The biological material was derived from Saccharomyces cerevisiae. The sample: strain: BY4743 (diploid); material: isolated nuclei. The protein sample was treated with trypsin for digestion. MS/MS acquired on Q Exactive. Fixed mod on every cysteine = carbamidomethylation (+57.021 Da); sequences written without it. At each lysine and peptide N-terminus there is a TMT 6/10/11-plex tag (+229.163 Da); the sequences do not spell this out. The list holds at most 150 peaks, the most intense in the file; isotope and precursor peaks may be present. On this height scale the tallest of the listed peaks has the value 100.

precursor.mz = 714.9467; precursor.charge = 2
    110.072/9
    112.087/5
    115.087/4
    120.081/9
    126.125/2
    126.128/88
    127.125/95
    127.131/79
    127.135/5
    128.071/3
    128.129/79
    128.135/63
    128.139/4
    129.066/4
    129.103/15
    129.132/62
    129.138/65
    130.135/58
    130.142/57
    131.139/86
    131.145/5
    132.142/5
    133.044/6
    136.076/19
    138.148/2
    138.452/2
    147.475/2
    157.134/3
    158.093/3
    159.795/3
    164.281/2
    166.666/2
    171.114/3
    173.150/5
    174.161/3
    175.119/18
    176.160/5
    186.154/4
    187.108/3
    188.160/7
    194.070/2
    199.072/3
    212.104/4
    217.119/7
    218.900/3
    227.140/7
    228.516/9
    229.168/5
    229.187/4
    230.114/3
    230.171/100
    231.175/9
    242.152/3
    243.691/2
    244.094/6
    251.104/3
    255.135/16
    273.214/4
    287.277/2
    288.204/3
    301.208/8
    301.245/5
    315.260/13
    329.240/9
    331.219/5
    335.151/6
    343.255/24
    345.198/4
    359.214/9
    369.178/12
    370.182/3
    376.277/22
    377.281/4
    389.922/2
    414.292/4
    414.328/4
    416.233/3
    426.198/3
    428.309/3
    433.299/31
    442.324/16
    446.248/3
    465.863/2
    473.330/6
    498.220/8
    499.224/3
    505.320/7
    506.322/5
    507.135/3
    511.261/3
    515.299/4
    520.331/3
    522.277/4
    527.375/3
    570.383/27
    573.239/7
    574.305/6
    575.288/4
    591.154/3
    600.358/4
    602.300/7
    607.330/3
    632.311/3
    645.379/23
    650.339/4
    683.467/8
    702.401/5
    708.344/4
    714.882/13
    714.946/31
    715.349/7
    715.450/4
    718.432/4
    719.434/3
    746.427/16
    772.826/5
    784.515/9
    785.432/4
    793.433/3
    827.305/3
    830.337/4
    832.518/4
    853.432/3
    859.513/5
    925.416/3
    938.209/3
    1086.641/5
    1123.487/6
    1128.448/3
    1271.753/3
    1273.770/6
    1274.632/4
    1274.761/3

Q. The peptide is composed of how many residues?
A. 9 amino acid residues.

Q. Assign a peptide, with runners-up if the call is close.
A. LVQITPDGK
How sure: 99%

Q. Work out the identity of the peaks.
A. [(126.13, "reporter"), (126.13, "reporter"), (127.13, "reporter"), (127.13, "reporter"), (127.14, "reporter"), (128.13, "reporter"), (128.14, "reporter"), (128.14, "reporter"), (129.13, "reporter"), (129.14, "reporter"), (130.14, "reporter"), (130.14, "reporter"), (131.14, "reporter"), (131.15, "reporter"), (132.14, "reporter isotope"), (230.17, "intact tag"), (231.18, "intact tag isotope"), (315.26, "a1"), (343.26, "b1"), (376.28, "y1"), (377.28, "y1 isotope"), (414.33, "a2"), (433.30, "y2"), (442.32, "b2"), (570.38, "b3"), (645.38, "y4"), (683.47, "b4"), (714.95, "parent++"), (715.45, "parent++ isotope"), (746.43, "y5"), (784.52, "b5"), (859.51, "y6"), (1086.64, "y8")]

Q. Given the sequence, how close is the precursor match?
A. Expected m/z 714.9450; deviation +2.4 ppm.

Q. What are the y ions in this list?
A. y1, y2, y4, y5, y6 and y8.